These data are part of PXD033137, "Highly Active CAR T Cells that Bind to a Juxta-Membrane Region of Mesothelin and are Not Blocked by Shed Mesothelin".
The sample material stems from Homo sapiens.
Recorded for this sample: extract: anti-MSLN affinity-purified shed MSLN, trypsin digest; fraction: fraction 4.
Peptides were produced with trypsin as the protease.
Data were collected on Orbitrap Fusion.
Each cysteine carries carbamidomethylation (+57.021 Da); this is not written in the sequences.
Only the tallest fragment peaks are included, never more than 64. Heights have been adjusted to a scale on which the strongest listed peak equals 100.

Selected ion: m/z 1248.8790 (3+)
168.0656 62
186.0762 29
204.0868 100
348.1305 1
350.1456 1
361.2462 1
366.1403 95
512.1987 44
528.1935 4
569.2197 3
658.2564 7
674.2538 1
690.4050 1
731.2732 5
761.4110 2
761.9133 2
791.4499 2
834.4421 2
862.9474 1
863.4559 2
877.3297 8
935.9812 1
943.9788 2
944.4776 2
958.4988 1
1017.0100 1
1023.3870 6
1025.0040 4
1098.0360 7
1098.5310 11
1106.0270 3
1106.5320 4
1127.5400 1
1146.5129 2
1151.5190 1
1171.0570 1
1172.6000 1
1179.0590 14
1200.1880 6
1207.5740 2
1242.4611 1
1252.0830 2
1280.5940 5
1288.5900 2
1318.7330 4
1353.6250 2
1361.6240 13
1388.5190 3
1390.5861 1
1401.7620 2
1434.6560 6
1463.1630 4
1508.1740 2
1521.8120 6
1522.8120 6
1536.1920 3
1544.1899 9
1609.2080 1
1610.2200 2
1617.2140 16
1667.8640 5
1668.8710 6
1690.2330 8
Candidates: {"KWNVTSLETLK plus an N-glycan near 2426 Da; its composition is open": "probable, 90%"}
Assignments: y(3)+ = 361.2462; y(6)+ = 690.4050; y(7)+ = 791.4499; b(8)+ = 958.4988; oxonium HexNAc-2H2O = 168.0656; oxonium HexNAc-H2O = 186.0762; oxonium HexNAc = 204.0868; oxonium HexHexNAc = 366.1403; oxonium HexHexNAcFuc = 512.1987; oxonium Hex2HexNAc = 528.1935; Y1++ = 761.4110; Y1+Fuc++ = 834.4421; Y2++ = 862.9474; Y2+Fuc++ = 935.9812; Y3++ = 943.9788; Y4++ = 1025.0040; Y5++ = 1106.0270; Y0+ = 1318.7330; Y1+ = 1521.8120; Y1+Fuc+ = 1667.8640; Y1++ isotope = 761.9133; Y2++ isotope = 863.4559; Y3++ isotope = 944.4776; Y5++ isotope = 1106.5320; Y1+ isotope = 1522.8120; Y1+Fuc+ isotope = 1668.8710